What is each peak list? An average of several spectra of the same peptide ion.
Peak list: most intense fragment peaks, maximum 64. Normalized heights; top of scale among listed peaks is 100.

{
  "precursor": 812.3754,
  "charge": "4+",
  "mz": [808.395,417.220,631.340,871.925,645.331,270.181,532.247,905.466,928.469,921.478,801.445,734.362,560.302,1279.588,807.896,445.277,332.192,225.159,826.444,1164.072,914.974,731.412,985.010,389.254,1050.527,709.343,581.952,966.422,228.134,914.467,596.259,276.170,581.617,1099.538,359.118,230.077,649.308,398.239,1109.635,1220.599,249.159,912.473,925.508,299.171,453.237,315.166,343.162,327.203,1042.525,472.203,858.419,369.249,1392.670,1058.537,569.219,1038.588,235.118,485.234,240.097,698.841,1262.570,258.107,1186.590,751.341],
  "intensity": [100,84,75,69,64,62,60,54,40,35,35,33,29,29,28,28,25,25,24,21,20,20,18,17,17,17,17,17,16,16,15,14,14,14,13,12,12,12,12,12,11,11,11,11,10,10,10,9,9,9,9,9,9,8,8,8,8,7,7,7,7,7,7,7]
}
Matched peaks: y4 596.26, y5 +L 709.34, y6 +V 808.40, y7 +P 905.47, y7++ 453.24, b7 751.34, b9 +NT 966.42, b10++ +P 532.25, ADA internal 258.11
Possible identities: {"RADASYSNTPGTVC[Carbamidomethyl]AVMTADC[Carbamidomethyl]LPVLFC[Carbamidomethyl]NR": "90%"}
Modifications: carbamidomethylation on C14, carbamidomethylation on C21 and carbamidomethylation on C27
Molecular formula: C135H216N40O45S4
Bond coverage: 7 of 28
Source protein: Purine nucleoside phosphorylase YfiH (yfiH, P33644)
Order not fixed by the main ion series: R1-S7, N8-T9, G11-L22, F26-R29

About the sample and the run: The specimen is from Escherichia coli. Ions fragmented via HCD.